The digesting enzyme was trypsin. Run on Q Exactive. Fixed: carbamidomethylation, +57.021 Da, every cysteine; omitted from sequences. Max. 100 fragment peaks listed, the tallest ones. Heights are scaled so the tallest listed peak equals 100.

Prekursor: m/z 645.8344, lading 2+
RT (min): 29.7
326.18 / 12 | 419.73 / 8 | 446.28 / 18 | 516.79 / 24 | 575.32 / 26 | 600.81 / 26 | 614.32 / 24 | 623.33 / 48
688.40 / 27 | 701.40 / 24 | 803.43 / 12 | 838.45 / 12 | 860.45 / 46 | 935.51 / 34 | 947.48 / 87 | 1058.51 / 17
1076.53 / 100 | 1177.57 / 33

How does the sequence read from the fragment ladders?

Precursor m/z = 645.8344, charge = 2+, neutral mass = 1289.654 Da.

y fragments, read from the C-terminus, starting with one water and one proton (19.018):
y? 446.28: +427.26 = an unread stretch
y? 575.32: +129.04 = E
y? 688.40: +113.08 = L/I
y? 803.43: +115.03 = D
y? 860.45: +57.02 = G
y? 947.48: +87.03 = S
y? 1076.53: +129.05 = E
y? 1177.57: +101.04 = T
From the end of the y ladder to the whole peptide (MH+): 113.09 = L/I

Partial sequence: LTESGDLE[427.26 Da]. L = Leu or Ile.

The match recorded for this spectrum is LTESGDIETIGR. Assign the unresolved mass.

Gap 427.26 -> TIGR (427.254)
The peptide's calculated mass is 1289.646 Da.

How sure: 99%
Assignments: 446.28 y(4), 575.32 y(5), 688.40 y(6), 803.43 y(7), 860.45 y(8), 947.48 y(9), 1058.51 y(10)-H2O, 1076.53 y(10), 1177.57 y(11)